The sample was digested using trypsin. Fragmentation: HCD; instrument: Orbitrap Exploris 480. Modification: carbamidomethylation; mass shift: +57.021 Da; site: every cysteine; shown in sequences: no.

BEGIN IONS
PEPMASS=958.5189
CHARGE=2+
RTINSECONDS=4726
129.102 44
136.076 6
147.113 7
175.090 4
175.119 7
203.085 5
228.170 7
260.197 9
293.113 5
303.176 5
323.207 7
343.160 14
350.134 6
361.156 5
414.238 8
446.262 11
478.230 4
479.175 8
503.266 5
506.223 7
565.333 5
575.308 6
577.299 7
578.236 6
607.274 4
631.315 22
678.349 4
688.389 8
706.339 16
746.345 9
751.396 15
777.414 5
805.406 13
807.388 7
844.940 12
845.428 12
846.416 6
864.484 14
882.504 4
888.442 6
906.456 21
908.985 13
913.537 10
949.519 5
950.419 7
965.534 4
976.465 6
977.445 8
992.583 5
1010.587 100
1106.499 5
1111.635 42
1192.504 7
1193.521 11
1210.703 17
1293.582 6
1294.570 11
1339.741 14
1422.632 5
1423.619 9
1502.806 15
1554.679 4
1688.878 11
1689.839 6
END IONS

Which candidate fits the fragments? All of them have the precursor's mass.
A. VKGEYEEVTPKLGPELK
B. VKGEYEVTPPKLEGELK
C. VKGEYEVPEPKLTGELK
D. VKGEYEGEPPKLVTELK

B fits best. Matched ions (b and y): 12 for A, 20 for B, 15 for C and 12 for D.

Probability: 99%
Peak labels:
- 129.102: y1-18
- 136.076: imm(Y)
- 147.113: y1
- 228.170: b2
- 260.197: y2
- 293.113: int(EY)
- 323.207: int(PPK)
- 350.134: int(GEY)
- 414.238: b4
- 446.262: y4
- 478.230: int(KGEY)
- 479.175: int(GEYE)
- 565.333: int(PPKLE)
- 575.308: y5
- 577.299: b5
- 678.349: a6
- 688.389: y6
- 706.339: b6
- 777.414: a7
- 805.406: b7
- 844.940: y15(2+)
- 888.442: b8-18
- 906.456: b8
- 908.985: y16(2+)
- 913.537: y8
- 949.519: precursor-18(2+)
- 992.583: y9-18
- 1010.587: y9
- 1111.635: y10
- 1210.703: y11
- 1339.741: y12
- 1502.806: y13
- 1688.878: y15